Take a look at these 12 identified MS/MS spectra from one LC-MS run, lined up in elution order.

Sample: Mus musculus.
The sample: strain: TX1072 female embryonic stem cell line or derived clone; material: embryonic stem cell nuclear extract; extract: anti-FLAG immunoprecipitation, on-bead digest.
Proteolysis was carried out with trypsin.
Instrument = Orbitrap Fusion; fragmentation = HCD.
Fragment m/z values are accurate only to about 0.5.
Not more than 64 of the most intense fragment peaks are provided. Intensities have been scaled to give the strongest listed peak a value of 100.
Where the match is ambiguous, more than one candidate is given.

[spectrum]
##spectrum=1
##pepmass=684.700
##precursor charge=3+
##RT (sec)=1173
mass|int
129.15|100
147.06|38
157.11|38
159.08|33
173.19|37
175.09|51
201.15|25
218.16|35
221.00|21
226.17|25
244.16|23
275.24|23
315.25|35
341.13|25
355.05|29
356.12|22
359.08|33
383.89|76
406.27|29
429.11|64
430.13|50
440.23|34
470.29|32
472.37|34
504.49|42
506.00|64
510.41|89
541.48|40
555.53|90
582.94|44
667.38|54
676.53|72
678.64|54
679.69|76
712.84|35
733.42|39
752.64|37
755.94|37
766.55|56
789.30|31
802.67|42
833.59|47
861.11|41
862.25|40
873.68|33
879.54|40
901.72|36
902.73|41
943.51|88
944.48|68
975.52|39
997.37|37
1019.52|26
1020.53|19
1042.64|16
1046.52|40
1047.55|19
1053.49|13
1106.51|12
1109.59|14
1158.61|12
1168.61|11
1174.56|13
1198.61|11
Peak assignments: y1 (175.09), y7 (733.42), y9 (943.51), y9++ (472.37), y10 (1042.64), b3++ (221.00), b6++ (406.27), b7++ (470.29), b8++ (506.00), b9 (1109.59), b9++ (555.53), a1 (129.15), y1-H2O or b2++ (157.11), y9 M+1 (944.48)
Possible sequences:
- RRQEQIQAVPIANCQAAR (prob. 0.99)
Chemical formula: C84H146N32O26S; Bond coverage: 7 of 17; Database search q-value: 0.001; From protein: Plectin (Plec, Q9QXS1); Location: 1373-1390; Order taken from the database: R1-Q3, E4-I6, P10-I11, A12-A17

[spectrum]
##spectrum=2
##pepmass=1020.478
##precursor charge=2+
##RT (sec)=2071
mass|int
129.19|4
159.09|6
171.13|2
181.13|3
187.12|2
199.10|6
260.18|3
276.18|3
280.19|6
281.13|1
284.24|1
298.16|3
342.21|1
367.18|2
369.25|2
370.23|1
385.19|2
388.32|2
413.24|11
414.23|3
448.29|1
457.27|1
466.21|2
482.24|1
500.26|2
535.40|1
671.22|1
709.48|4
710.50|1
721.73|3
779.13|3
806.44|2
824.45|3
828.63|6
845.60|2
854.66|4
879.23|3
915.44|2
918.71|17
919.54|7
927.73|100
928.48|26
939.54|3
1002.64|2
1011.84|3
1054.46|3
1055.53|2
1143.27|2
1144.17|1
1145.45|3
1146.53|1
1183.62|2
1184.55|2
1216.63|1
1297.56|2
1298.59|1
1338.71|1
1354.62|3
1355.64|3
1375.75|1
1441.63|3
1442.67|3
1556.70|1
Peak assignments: y2 (260.18), y3 (388.32), y4 (535.40), y6 (709.48), y7 (824.45), y8 (939.54), y9 (1054.46), y12 (1354.62), y13 (1441.63), y14++ (779.13), y15++ (828.63), y17++ (927.73), b2 (187.12), b4 (385.19), y1-H2O (129.19), y7-H2O (806.44), y17-H2O++ (918.71), b4-H2O (367.18), a2 (159.09), y6 M+1 (710.50), y9 M+1 (1055.53), y12 M+1 (1355.64), y13 M+1 (1442.67)
Possible sequences:
- SVPTVDSGNEDDDSSFKIK (prob. 0.99)
Chemical formula: C85H134N22O36; Bond coverage: 12 of 18; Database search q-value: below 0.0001; From protein: Eukaryotic translation initiation factor 5B (Eif5b, Q05D44); Location: 209-227; Order taken from the database: S1-V2, P3-T4, G8-E10, I18-K19

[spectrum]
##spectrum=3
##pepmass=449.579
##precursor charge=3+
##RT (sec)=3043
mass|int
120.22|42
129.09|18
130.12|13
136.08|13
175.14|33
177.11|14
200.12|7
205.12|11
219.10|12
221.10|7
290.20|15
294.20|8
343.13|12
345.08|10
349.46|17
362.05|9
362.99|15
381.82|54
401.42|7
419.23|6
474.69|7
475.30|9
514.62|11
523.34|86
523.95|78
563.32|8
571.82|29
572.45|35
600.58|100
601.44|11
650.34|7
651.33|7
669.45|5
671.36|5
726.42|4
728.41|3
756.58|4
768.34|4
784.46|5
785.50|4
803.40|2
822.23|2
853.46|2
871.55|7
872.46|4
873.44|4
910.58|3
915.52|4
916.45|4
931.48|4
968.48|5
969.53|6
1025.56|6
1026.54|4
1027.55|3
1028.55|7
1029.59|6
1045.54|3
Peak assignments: y1 (175.14), y2 (290.20), y3 (419.23), y5++ (345.08), y6++ (401.42), y7++ (474.69), y8 (1045.54), y8++ (523.34), y8+++ (349.46), y9++ (571.82), y9+++ (381.82), y10++ (600.58), b2 (205.12), y5-NH3 (671.36), y6-NH3 (784.46), y7-NH3 (931.48), y8-NH3 (1028.55), b8-H2O (910.58), a2 (177.11), y8-H2O++ or y8-NH3++ (514.62), imm F (120.22), y8-NH3 M+1 (1029.59)
Possible sequences:
- FGPPFLIREDR (prob. 0.99)
Chemical formula: C63H95N17O16; Bond coverage: 9 of 10; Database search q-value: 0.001; From protein: Ubiquitin carboxyl-terminal hydrolase 43 (Usp43, Q8BUM9); Location: 415-425; Order taken from the database: I7-R8

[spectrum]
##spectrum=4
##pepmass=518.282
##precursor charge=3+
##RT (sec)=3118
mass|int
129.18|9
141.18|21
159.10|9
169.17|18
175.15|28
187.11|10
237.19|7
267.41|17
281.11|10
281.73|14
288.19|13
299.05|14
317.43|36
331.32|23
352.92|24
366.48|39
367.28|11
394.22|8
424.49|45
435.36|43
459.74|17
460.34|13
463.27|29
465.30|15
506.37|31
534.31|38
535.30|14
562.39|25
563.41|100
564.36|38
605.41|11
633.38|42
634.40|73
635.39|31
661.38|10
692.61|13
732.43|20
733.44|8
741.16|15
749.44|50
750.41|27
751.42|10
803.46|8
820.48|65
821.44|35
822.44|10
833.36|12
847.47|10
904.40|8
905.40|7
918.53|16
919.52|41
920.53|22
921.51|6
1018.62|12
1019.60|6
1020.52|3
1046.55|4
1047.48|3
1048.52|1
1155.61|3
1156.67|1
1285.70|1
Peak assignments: y1 (175.15), y2 (288.19), y3 (435.36), y4 (506.37), y5 (563.41), y6 (634.40), y7 (749.44), y8 (820.48), y9 (919.52), y10 (1018.62), y11 (1155.61), y13++ (692.61), y14++ (741.16), b2 (169.17), b5 (534.31), b6 (633.38), b6++ (317.43), b7 (732.43), b8 (803.46), b9 (918.53), b9++ (459.74), b11 (1046.55), a2 (141.18), a6 (605.41), b7++ or y7-H2O++ (366.48), b5 M+1 (535.30), y5 M+1 (564.36), y6 M+1 (635.39), b7 M+1 (733.44), y7 M+1 (750.41), y8 M+1 (821.44), y9 M+1 (920.53), y10 M+1 (1019.60), b11 M+1 (1047.48), y11 M+1 (1156.67)
Possible sequences:
- APVEHVVADAGAFLR at M+1 (prob. 0.90)
- TVSFQAKESMIRR (prob. 0.05)
Chemical formula: C70H110N20O20; Bond coverage: 13 of 14; Order taken from the database: V3-E4

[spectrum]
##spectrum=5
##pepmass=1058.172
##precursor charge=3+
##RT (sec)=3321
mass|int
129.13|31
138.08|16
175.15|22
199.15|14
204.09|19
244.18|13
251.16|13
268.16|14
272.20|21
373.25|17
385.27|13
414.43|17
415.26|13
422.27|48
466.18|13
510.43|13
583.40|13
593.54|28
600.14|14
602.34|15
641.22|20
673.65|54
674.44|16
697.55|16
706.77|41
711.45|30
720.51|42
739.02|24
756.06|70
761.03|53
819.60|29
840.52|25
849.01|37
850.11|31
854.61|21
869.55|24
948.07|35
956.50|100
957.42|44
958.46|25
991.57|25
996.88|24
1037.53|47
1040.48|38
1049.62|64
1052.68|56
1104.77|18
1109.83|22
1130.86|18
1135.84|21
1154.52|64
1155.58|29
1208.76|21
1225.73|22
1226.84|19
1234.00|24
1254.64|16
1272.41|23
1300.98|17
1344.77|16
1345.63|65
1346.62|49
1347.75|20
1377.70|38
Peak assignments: y1 (175.15), y2 (272.20), y3 (373.25), y4 (510.43), y5 (641.22), y7 (869.55), y11 (1345.63), b5 (602.34), b9 (956.50), b11 (1154.52), b14++ (720.51), b16++ (819.60), b14-H2O++ (711.45), b15-H2O++ (761.03), y18+++ or y11++ (673.65), b9 M+1 (957.42), b11 M+1 (1155.58), y11 M+1 (1346.62)
Possible sequences:
- TEQSRPTGVPTPTSVVSCPSYEEVMHTPR (prob. 0.90)
Chemical formula: C134H214N38O47S2; Bond coverage: 12 of 28; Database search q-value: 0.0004; From protein: Ankyrin repeat domain-containing protein 11 (Ankrd11, E9Q4F7); Location: 1679-1707; Order taken from the database: T1-R5, P6-V9, P10-T11, P12-S14, S17-C18, P19-E22, E23-V24

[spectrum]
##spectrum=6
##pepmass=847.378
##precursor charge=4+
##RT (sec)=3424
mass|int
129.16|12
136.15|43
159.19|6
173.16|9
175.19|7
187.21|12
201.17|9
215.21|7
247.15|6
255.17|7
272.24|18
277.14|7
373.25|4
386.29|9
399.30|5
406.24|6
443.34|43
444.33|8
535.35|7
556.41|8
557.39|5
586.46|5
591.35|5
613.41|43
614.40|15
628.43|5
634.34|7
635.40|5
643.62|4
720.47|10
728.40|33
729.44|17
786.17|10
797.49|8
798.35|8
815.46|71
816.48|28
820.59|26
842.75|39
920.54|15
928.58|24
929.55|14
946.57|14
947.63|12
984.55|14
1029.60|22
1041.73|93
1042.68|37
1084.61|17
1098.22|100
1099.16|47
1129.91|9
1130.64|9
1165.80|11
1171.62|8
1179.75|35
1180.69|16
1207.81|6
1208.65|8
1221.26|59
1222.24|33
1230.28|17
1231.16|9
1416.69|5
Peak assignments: y1 (175.19), y2 (272.24), y3 (386.29), y4 (443.34), y5 (556.41), y6 (613.41), y7 (728.40), y8 (815.46), y9 (928.58), y10 (1029.60), b2 (201.17), b16++ (920.54), b18++ (984.55), b19++ (1041.73), b20++ (1098.22), b21++ (1179.75), b22++ (1230.28), b22+++ (820.59), y2-NH3 (255.17), y8-H2O (797.49), y8-NH3 (798.35), b4-H2O (373.25), b22-H2O++ (1221.26), a2 (173.16), imm Y (136.15), y6 M+1 (614.40), y7 M+1 (729.44), y8 M+1 (816.48), y9 M+1 (929.55)
Possible sequences:
- SLCSEDHDGYYTTTHEAGNLYTLSDGLGNPR (prob. 0.99)
Chemical formula: C143H212N40O54S; Bond coverage: 15 of 30; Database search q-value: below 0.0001; From protein: NHS-like protein 1 (Nhsl1, Q8CAF4); Location: 597-627; Order taken from the database: S1-L2, C3-E16, A17-G18

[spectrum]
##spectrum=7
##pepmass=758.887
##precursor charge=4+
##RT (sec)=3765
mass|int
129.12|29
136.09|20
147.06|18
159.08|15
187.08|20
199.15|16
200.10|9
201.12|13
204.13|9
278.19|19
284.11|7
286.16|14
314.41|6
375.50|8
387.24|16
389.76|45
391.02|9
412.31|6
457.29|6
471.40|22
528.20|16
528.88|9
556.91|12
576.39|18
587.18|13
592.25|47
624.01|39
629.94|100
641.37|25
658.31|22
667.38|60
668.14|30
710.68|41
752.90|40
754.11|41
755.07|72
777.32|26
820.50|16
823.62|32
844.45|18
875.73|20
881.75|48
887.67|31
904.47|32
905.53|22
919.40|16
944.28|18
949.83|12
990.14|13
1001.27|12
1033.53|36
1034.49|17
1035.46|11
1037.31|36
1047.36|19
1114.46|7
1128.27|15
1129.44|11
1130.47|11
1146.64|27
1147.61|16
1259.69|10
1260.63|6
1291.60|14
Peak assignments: y1 (147.06), y2 (278.19), y3 (391.02), y5 (576.39), y8 (904.47), y9 (1033.53), y10 (1146.64), y11 (1259.69), y19++ (1128.27), b5 (641.37), b6++ (389.76), b7++ (471.40), b8++ (528.20), b9++ (556.91), b13++ (823.62), b14++ (887.67), b14+++ (592.25), b15++ (944.28), b15+++ (629.94), b16+++ (667.38), b17+++ (710.68), b19+++ (777.32), b22+++ (881.75), b23+++ (919.40), y12-H2O+++ (457.29), a1 or y1-H2O (129.12), imm Y (136.09), y8 M+1 (905.53), y9 M+1 (1034.49), y10 M+1 (1147.61), y11 M+1 (1260.63)
Possible sequences:
- RQNLEHYNGKEFEKLLEEAQANIMK (prob. 0.99)
Chemical formula: C132H210N38O42S; Bond coverage: 15 of 24; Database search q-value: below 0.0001; Order taken from the database: R1-E5, K10-E13, E18-A19, A21-N22

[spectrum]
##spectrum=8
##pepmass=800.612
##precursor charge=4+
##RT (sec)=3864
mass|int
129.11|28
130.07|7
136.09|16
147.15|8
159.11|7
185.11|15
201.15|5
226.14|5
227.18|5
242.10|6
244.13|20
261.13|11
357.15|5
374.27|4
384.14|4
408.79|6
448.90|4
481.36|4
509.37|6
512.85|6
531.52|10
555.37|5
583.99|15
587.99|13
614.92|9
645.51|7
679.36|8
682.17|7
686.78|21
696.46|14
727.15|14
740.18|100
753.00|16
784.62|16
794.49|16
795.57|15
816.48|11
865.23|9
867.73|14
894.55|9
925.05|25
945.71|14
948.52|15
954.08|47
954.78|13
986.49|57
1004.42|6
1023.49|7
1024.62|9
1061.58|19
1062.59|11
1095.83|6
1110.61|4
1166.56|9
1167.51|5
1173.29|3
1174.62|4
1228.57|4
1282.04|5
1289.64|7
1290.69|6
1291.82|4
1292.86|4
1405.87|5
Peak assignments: y1 (147.15), y2 (261.13), y3 (374.27), y6 (679.36), y7 (816.48), y10 (1061.58), y10++ (531.52), y11 (1174.62), y11++ (587.99), y12++ (645.51), y15++ (865.23), y19++ (1095.83), y23+++ (867.73), y25+++ (925.05), y26+++ (954.08), y27+++ (986.49), y28+++ (1024.62), b2 (129.11), b3 (244.13), b3-H2O (226.14), y13++ or b15-H2O++ (727.15), imm Y (136.09), y10 M+1 (1062.59)
Possible sequences:
- GADPSGDSEGHEQGFYLYDLGSTHGTFLNK (prob. 0.99)
Chemical formula: C140H199N37O50; Bond coverage: 15 of 29; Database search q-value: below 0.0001; From protein: Solute carrier family 4 (anion exchanger), member 1, adaptor protein (Slc4a1ap, E9PX68); Location: 163-192; Order taken from the database: G1-A2, G6-D7, S8-H11, E12-F15, Y16-Y18, G21-T23, G25-F27

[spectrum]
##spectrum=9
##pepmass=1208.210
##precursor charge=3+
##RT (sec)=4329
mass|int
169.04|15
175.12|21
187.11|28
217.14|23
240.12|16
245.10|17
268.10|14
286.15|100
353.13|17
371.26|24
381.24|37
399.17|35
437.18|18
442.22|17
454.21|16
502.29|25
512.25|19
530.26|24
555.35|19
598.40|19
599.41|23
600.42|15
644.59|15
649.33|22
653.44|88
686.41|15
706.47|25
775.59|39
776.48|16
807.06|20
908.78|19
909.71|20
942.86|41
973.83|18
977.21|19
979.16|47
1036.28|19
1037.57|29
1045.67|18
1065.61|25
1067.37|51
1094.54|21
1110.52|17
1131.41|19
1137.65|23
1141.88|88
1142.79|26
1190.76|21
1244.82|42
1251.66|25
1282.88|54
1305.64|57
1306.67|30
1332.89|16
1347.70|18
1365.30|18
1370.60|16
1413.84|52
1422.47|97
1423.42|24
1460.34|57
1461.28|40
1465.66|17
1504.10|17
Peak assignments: y6 (649.33), y10 (1037.57), y11 (1094.54), y13 (1305.64), y13++ (653.44), y15++ (775.59), y24++ (1282.88), y27++ (1460.34), y27+++ (973.83), y28++ (1504.10), b2 (187.11), b3 (286.15), b4 (399.17), b5 (530.26), b2-H2O (169.04), b3-H2O (268.10), b4-H2O (381.24), b5-H2O (512.25), b6-H2O (599.41), b7-H2O (686.41), a4 (371.26), a5 (502.29), y13 M+1 (1306.67)
Possible sequences:
- EGVLMSSPEEGGEEERDLEPFPNGSATESLNMGK (prob. 0.90)
Chemical formula: C150H236N40O60S2; Bond coverage: 12 of 33; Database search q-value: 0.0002; From protein: Dystonin (Dst, Q91ZU6); Location: 2785-2818; Order taken from the database: E1-G2, P8-E10, G11-E19, P20-F21, P22-N23, S25-E28, S29-K34

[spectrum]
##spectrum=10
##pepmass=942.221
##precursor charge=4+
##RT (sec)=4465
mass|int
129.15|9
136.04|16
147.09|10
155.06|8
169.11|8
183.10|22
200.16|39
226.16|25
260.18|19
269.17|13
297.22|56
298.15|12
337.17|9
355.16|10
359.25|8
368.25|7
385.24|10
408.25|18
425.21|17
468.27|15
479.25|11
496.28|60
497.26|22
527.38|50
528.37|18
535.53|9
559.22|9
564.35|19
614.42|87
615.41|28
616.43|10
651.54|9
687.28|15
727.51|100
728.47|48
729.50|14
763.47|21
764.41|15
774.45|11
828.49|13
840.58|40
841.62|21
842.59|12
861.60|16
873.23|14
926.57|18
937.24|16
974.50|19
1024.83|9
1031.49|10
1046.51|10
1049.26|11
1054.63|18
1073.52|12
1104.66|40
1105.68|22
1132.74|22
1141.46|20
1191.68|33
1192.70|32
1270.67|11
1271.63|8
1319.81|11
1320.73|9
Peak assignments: y1 (147.09), y2 (260.18), y3 (359.25), y5 (527.38), y6 (614.42), y7 (727.51), y8 (840.58), y10 (1104.66), y11 (1191.68), y12 (1319.81), b2 (200.16), b3 (297.22), b5 (425.21), b6 (496.28), b9 (763.47), b10 (926.57), b11 (1054.63), y1-H2O (129.15), b2-NH3 (183.10), b4-NH3 (337.17), b5-NH3 (408.25), b6-NH3 (479.25), a3 (269.17), a6 (468.27), imm Y (136.04), b6 M+1 (497.26), y5 M+1 (528.37), y6 M+1 (615.41), y7 M+1 (728.47), y8 M+1 (841.62), y10 M+1 (1105.68), y12 M+1 (1320.73)
Possible sequences:
- AQPGAAPGLYQQSAEGSSGQSTATNSQSYTIISPAVLK (prob. 0.90)
Chemical formula: C161H257N45O59; Bond coverage: 17 of 37; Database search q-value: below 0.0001; From protein: RNA-binding protein 10 (Rbm10, Q99KG3); Location: 498-535; Order taken from the database: A1-Q2, G4-A5, P7-L9, Q12-S26, Y29-T30, P34-A35

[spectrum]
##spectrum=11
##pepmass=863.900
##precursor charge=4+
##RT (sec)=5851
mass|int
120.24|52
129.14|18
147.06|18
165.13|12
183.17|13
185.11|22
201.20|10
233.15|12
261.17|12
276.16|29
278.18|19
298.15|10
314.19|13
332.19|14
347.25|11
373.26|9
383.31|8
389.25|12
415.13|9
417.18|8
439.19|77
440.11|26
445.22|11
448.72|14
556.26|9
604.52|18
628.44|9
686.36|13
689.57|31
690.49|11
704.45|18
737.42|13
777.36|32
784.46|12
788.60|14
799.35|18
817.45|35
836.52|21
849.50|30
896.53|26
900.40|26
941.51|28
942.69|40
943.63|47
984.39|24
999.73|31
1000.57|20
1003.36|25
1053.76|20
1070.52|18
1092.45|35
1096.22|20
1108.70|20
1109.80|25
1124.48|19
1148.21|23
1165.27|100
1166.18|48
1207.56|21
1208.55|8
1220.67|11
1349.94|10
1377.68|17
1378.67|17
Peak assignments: y11 (1207.56), y13 (1377.68), y13++ (689.57), y17++ (943.63), b7++ (439.19), b13++ (784.46), y8-H2O (900.40), b9-NH3 (1092.45), b15-H2O++ (896.53), y13 M+1 (1378.67)
Possible sequences:
- THVVRFHECVEETELYCGLCGESIGERNSR (prob. 0.90)
Chemical formula: C144H226N44O49S3; Bond coverage: 4 of 29; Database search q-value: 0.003; From protein: 43 kDa receptor-associated protein of the synapse (Rapsn, P12672); Location: 347-376; Order taken from the database: T1-H7, E8-T13, E14-C17, G18-L19, C20-R30

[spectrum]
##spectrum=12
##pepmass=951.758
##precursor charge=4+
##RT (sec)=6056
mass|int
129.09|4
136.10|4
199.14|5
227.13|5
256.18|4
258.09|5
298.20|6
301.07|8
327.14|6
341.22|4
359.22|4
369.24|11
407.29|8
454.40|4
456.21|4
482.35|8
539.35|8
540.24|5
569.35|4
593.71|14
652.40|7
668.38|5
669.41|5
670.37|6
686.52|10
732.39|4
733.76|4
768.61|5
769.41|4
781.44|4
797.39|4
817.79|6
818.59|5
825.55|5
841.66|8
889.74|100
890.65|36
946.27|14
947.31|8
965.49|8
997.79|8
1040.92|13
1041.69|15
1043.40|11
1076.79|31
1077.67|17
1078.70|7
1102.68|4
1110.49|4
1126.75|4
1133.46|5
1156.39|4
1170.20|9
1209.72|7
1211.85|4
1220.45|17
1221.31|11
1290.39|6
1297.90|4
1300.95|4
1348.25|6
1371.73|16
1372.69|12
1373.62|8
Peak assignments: y7 (732.39), y13 (1371.73), y13++ (686.52), y17++ (889.74), y18++ (946.27), y19++ (997.79), y20++ (1040.92), y21++ (1076.79), b2 (227.13), b3 (298.20), b4 (369.24), b5 (482.35), b6 (569.35), b7 (670.37), b11 (1110.49), b12 (1209.72), b7-H2O (652.40), b10-NH3 (965.49), a2 (199.14), a5 (454.40), y13 M+1 (1372.69)
Possible sequences:
- LIAALSTPSQQVQESVASCLPPLVPAVKEDAGGMIQR (prob. 0.90)
Chemical formula: C165H279N45O53S2; Bond coverage: 15 of 36; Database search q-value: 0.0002; From protein: Stalled ribosome sensor GCN1 (Gcn1, E9PVA8); Location: 1344-1380; Order taken from the database: P8-Q11, Q13-V16, P21-V24, P25-D30, A31-R37